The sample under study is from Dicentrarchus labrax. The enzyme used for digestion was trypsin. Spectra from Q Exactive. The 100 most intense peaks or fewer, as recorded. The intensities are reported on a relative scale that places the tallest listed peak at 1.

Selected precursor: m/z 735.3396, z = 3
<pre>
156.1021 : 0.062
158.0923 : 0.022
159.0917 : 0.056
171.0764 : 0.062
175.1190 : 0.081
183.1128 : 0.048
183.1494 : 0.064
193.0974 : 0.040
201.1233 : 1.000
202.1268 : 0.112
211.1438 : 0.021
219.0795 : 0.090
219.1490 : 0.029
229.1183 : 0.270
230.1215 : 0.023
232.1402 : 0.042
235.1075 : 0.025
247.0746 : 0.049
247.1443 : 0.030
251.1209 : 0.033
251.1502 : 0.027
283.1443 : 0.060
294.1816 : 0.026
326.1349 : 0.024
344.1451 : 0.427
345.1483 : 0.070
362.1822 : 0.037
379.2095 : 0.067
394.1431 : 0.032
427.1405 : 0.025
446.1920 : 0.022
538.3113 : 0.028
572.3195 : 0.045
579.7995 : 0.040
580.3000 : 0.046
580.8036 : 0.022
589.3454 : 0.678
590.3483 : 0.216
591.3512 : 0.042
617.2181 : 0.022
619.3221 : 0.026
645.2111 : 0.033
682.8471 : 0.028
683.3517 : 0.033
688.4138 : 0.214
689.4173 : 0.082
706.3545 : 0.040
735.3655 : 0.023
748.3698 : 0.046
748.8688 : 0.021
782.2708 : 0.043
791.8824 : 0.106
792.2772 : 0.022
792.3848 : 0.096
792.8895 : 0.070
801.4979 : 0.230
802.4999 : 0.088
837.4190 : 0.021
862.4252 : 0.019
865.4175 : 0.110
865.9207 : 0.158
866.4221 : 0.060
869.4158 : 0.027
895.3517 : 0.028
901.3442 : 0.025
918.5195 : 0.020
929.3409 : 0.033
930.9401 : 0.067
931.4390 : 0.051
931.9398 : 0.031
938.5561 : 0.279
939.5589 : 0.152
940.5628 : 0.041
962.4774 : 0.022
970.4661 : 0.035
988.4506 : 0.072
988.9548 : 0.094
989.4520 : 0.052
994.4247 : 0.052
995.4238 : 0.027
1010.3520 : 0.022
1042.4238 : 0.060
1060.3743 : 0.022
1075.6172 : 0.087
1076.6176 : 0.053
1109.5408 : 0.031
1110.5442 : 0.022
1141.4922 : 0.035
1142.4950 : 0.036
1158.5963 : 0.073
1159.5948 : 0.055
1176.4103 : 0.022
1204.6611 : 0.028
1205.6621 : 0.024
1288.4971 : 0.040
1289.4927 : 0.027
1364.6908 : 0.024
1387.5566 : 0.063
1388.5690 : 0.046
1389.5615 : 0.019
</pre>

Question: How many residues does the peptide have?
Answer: A total of 18 residues.

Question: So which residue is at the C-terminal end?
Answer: Arginine, written R.

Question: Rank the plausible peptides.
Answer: DIDMFSMC(+57.02)EHHLVPIFGR - 0.99

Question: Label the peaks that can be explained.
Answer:
mz,ion
158.0923,y(1)-NH3
175.1190,y(1)
183.1494,int PI-CO
201.1233,a(2)
202.1268,a(2)+i
211.1438,int PI
219.0795,int SM
229.1183,b(2)
230.1215,b(2)+i
232.1402,y(2)
235.1075,int FS
247.0746,int DM
251.1502,int HL
326.1349,b(3)-H2O
344.1451,b(3)
345.1483,b(3)+i
362.1822,y(3)-NH3
379.2095,y(3)
394.1431,int DMF
427.1405,int C(+57.02)EH
538.3113,y(9)^2
572.3195,y(5)-NH3
589.3454,y(5)
590.3483,y(5)+i
591.3512,y(5)+2i
682.8471,y(11)^2
683.3517,y(11)^2+i
688.4138,y(6)
689.4173,y(6)+i
748.3698,y(12)^2
748.8688,y(12)^2+i
791.8824,y(13)^2
792.3848,y(13)^2+i
792.8895,y(13)^2+2i
801.4979,y(7)
802.4999,y(7)+i
865.4175,y(14)^2
865.9207,y(14)^2+i
866.4221,y(14)^2+2i
930.9401,y(15)^2
931.4390,y(15)^2+i
931.9398,y(15)^2+2i
938.5561,y(8)
939.5589,y(8)+i
940.5628,y(8)+2i
988.4506,y(16)^2
988.9548,y(16)^2+i
989.4520,y(16)^2+2i
1075.6172,y(9)
1076.6176,y(9)+i
1204.6611,y(10)
1205.6621,y(10)+i
1364.6908,y(11)

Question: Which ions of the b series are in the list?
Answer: b2 and b3.

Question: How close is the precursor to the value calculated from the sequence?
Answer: From the calculated m/z, 735.3410, an error of -2.0 ppm follows.